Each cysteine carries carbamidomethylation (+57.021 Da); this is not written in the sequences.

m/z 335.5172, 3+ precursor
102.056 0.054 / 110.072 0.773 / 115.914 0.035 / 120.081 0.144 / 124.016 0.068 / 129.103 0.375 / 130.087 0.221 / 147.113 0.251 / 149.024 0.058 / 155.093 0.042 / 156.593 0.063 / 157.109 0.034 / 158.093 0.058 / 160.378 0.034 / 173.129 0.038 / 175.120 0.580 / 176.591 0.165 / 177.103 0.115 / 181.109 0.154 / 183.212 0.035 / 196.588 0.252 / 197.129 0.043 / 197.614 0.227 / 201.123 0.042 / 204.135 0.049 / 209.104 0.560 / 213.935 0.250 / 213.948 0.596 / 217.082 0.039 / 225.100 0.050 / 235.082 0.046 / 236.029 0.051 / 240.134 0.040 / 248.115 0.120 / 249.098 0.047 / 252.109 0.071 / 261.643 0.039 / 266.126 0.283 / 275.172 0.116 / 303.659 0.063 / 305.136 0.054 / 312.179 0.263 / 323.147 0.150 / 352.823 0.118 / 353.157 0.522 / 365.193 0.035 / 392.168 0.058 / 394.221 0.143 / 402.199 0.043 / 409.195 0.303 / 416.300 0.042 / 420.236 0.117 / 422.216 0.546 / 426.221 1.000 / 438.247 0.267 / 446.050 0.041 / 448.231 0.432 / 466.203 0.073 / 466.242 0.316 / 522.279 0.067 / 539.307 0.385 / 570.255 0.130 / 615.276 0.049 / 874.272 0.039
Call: HAGSLINHR
Confidence: 50%
Other candidates: HAGSLLNHR [50%]
The sequence fits with Ile and with Leu.
Neutral mass: 1003.530 Da
Marked peaks (first sequence): Imm-H 110.07, y2^2 156.59, y1-H2O 157.11, y1-NH3 158.09, SL-CO internal 173.13, y1 175.12, a2 181.11, SL internal 201.12, b2 209.10, b3-H2O 248.12, NH internal 252.11, y4-NH3^2 261.64, b3 266.13, y2 312.18, b4 353.16, INH internal 365.19, y3-NH3 409.20, y3 426.22, a5 438.25, b5-H2O 448.23, b5 466.24, y4-NH3 522.28, y4 539.31

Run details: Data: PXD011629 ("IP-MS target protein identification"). Proteins were digested with trypsin. The fragmentation method was HCD.